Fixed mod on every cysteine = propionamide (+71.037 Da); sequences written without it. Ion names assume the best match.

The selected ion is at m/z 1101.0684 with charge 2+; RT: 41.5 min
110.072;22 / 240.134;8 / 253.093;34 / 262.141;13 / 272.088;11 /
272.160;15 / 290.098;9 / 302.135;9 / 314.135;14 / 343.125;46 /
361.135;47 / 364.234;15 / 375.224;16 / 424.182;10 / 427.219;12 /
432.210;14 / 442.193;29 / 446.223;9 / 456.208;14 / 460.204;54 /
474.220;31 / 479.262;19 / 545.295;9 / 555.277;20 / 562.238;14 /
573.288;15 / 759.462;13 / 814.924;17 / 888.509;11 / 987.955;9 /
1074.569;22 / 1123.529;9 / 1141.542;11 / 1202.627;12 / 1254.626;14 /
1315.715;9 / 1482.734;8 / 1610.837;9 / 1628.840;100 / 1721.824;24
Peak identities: y_2 (262.141); internal-SDS-H2O (272.088); internal-SAI (272.160); internal-SDS (290.098); b_3 (302.135); internal-PSE (314.135); internal-SDSA (361.135); y_3 (375.224); internal-IPSE (427.219); a_5 (432.210); b_5-H2O (442.193); b_5 (460.204); a_6 (545.295); b_6-H2O (555.277); b_6 (573.288); y_7 (759.462); y_15 2+ (814.924); y_8 (888.509); y_10 (1074.569); y_11 (1202.627); y_12 (1315.715); y_15-H2O (1610.837); y_15 (1628.840)
Match: VSDSAIPSEIQGEEGTLIIDK
Certainty: 0.99
Competing matches: nothing close
Modified residues: none; Calculated monoisotopic mass: 2200.1111 Da; Error: +5.1 ppm; Share of listed intensity explained: 62%; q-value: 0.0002

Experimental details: Digestion of the proteins employed trypsin. Analysis was carried out on Q Exactive.